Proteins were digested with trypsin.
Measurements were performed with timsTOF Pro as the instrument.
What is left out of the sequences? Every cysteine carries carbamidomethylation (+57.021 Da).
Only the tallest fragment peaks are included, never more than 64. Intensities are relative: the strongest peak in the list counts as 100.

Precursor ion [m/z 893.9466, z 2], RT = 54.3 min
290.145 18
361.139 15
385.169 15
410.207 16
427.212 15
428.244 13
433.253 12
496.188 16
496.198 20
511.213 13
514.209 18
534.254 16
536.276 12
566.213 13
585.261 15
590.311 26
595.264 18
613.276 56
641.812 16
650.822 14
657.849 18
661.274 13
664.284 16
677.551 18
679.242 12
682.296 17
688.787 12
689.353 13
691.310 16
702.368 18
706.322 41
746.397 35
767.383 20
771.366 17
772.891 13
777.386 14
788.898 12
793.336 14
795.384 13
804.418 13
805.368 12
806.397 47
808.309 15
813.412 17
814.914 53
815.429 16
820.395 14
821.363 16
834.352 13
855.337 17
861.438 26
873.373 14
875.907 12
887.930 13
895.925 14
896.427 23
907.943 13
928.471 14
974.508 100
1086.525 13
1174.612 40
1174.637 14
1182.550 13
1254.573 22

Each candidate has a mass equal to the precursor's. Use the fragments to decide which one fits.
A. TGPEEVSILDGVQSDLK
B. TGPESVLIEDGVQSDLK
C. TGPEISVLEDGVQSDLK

TGPEEVSILDGVQSDLK, option A. Ion types: b and y; matched: 9 for A, 5 for B and 5 for C.

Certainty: almost certain, 99%
Fragment matches: 385.169 -> b4+; 496.198 -> b5-H2O+; 514.209 -> b5+; 590.311 -> y5+; 595.264 -> b6-H2O+; 613.276 -> b6+; 682.296 -> b7-H2O+; 746.397 -> y7+; 795.384 -> b8-H2O+; 806.397 -> y15-NH3++; 814.914 -> y15++; 861.438 -> y8+; 974.508 -> y9+; 1174.637 -> y11+